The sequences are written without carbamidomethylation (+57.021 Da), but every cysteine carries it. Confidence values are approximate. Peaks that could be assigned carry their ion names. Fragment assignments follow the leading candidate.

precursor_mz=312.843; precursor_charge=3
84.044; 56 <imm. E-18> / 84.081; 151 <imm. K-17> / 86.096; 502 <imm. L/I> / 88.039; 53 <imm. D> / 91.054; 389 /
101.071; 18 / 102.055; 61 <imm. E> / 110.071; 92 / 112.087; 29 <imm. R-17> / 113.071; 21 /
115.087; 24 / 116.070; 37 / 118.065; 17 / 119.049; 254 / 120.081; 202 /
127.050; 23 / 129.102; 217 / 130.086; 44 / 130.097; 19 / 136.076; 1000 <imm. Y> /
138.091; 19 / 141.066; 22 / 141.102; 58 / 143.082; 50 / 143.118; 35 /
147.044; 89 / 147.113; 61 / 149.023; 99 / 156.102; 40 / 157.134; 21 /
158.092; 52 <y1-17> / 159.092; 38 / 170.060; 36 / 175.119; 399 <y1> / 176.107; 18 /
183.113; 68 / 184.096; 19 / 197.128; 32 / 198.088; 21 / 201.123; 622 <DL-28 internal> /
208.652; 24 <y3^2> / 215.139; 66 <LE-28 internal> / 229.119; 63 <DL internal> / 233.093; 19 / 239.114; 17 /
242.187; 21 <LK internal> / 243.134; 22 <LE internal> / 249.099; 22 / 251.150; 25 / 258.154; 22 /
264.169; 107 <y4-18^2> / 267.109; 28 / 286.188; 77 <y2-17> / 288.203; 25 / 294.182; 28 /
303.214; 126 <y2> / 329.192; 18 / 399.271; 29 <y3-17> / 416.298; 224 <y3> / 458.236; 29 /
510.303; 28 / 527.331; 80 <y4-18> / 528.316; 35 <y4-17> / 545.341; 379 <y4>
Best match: YDLELKR (confidence 99%)
Mods: none; Calculated mass: 935.5076 Da; Backbone bonds with an ion: 4 of 6; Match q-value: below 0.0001; Protein: Uncharacterized protein (TGME49_315510, A0A125YVR2); Protein positions: 213-219; Measured neutral mass: 935.507 Da; Residues the ladder does not order: Y1-L3

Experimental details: The sample was sourced from Toxoplasma gondii ME49. Experimental condition: strain: ME49; extract: in-gel tryptic digest. Enzymatic digestion was performed using trypsin. Source instrument: Orbitrap Eclipse.